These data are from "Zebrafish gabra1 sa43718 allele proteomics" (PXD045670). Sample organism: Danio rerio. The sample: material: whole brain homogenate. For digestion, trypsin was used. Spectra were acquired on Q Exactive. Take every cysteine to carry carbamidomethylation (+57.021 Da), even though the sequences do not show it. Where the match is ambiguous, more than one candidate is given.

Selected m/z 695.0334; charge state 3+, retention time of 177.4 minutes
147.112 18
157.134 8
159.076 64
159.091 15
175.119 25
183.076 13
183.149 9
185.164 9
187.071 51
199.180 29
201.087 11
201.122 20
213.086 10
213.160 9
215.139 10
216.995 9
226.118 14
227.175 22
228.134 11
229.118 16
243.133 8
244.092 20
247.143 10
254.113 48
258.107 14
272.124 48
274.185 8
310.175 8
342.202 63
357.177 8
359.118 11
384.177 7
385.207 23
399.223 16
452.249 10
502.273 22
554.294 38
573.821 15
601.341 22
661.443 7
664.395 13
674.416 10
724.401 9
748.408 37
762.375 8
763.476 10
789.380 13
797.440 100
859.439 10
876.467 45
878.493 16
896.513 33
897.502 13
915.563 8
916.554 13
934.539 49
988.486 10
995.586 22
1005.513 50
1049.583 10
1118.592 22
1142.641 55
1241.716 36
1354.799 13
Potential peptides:
1. DAADGADLLVFVVPHQFIR - 0.90
Modifications: none
Formula: C96H147N25O27
Monoisotopic mass: 2082.0898 Da
Share of listed intensity explained: 38%
Bond coverage: 9 of 18
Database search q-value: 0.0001
Protein match: Glycerol-3-phosphate dehydrogenase 1-like protein (gpd1l, Q5XIZ6)
Location: 82-100
Measured neutral mass: 2082.078 Da
Identified fragments:
147.112 18 = unassigned
157.134 8 = unassigned
159.076 64 = a2
159.091 15 = unassigned
175.119 25 = y1
183.076 13 = unassigned
183.149 9 = unassigned
185.164 9 = unassigned
187.071 51 = b2
199.180 29 = unassigned
201.087 11 = unassigned
201.122 20 = unassigned
213.086 10 = unassigned
213.160 9 = unassigned
215.139 10 = unassigned
216.995 9 = unassigned
226.118 14 = unassigned
227.175 22 = unassigned
228.134 11 = unassigned
229.118 16 = unassigned
243.133 8 = unassigned
244.092 20 = internal ADG
247.143 10 = unassigned
254.113 48 = unassigned
258.107 14 = b3
272.124 48 = unassigned
274.185 8 = unassigned
310.175 8 = unassigned
342.202 63 = internal DLL
357.177 8 = internal GADL
359.118 11 = internal DGAD
384.177 7 = unassigned
385.207 23 = unassigned
399.223 16 = y6++
452.249 10 = unassigned
502.273 22 = unassigned
554.294 38 = unassigned
573.821 15 = unassigned
601.341 22 = unassigned
661.443 7 = unassigned
664.395 13 = unassigned
674.416 10 = unassigned
724.401 9 = unassigned
748.408 37 = unassigned
762.375 8 = unassigned
763.476 10 = unassigned
789.380 13 = unassigned
797.440 100 = y6
859.439 10 = unassigned
876.467 45 = unassigned
878.493 16 = unassigned
896.513 33 = y7
897.502 13 = unassigned
915.563 8 = unassigned
916.554 13 = unassigned
934.539 49 = unassigned
988.486 10 = unassigned
995.586 22 = y8
1005.513 50 = unassigned
1049.583 10 = unassigned
1118.592 22 = unassigned
1142.641 55 = y9
1241.716 36 = y10
1354.799 13 = y11